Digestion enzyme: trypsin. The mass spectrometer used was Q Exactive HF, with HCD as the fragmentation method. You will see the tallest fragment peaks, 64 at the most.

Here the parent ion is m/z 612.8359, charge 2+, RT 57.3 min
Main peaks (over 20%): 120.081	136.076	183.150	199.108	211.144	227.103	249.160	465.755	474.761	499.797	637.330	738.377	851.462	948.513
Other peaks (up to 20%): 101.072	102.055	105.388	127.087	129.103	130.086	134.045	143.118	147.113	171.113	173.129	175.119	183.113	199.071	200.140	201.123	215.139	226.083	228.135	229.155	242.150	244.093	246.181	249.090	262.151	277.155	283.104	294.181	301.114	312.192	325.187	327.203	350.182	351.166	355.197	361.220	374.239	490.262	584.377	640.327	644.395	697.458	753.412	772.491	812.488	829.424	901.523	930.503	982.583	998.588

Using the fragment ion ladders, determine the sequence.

For the precursor at m/z 612.8359 in charge state 2+, the neutral mass is 1223.657 Da.

y ions read from the C-terminal end; the starting point is water plus a proton (19.018):
y1 175.119: +156.101 = R
y2 262.151: +87.032 = S
y3 361.220: +99.069 = V
y4 490.262: +129.042 = E
y5 637.330: +147.068 = F
y6 738.377: +101.047 = T
y7 851.462: +113.085 = L/I
y8 948.513: +97.051 = P
Spacing between the final y ion and MH+: 276.15 = a gap (could be L/I + Y, in either order)

Partial sequence: (276.15 Da)PLTFEVSR. L = Leu or Ile.

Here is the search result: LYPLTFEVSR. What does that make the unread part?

The gap of 276.15 is LY, calculated 276.147.
Total: 1223.655 Da calculated, 1223.657 Da from the precursor.

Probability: 99%
Peak identities:
* 102.06 = immonium E
* 120.08 = immonium F
* 136.08 = immonium Y
* 175.12 = y1
* 183.15 = int(PL-CO)
* 211.14 = int(PL)
* 215.14 = int(LT)
* 249.16 = a2
* 262.15 = y2
* 277.16 = b2
* 294.18 = int(PLT-H2O)
* 312.19 = int(PLT)
* 361.22 = y3
* 465.76 = y8-H2O++
* 474.76 = y8++
* 490.26 = y4
* 637.33 = y5
* 738.38 = y6
* 851.46 = y7
* 930.50 = y8-H2O
* 948.51 = y8
Apparently also in the isolation window: ENGIDLPINIK (2+, m/z 613.34): y1 147.11, b2 244.09, b3 301.11, y3 374.24, y5 584.38, y6 697.46, y7 812.49